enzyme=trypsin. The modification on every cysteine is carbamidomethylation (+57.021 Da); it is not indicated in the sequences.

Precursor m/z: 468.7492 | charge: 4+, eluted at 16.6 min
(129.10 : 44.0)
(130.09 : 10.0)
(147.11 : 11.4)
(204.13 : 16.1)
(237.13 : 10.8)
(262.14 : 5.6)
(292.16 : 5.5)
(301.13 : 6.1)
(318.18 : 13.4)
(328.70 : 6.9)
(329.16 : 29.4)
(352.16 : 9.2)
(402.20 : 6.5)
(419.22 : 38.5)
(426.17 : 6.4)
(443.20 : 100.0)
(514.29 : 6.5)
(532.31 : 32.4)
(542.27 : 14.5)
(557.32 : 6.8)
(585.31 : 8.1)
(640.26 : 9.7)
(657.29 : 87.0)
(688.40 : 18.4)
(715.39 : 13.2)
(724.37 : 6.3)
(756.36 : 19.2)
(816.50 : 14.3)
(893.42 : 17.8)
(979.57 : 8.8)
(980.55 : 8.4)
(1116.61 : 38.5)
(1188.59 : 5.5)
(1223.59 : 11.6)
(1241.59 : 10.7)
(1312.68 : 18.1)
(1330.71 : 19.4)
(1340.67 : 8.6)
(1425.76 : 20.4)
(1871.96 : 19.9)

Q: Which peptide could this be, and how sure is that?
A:
  RGDNVDVHYKGVLTNGK: almost certain, 99%

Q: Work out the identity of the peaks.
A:
129.10 → y(1)-H2O
130.09 → y(1)-NH3
147.11 → y(1)
204.13 → y(2)
237.13 → VH internal
292.16 → YK internal
301.13 → HY internal
318.18 → y(3)
329.16 → b(3)
352.16 → DVH internal
402.20 → y(4)-NH3
419.22 → y(4)
426.17 → b(4)-NH3
443.20 → b(4)
532.31 → y(5)
542.27 → b(5)
640.26 → b(6)-NH3
657.29 → b(6)
688.40 → y(7)
715.39 → y(13)^2
756.36 → b(7)
816.50 → y(8)
893.42 → b(8)
979.57 → y(9)
1116.61 → y(10)
1223.59 → b(11)-H2O
1241.59 → b(11)
1312.68 → a(12)
1330.71 → y(12)
1340.67 → b(12)
1871.96 → parent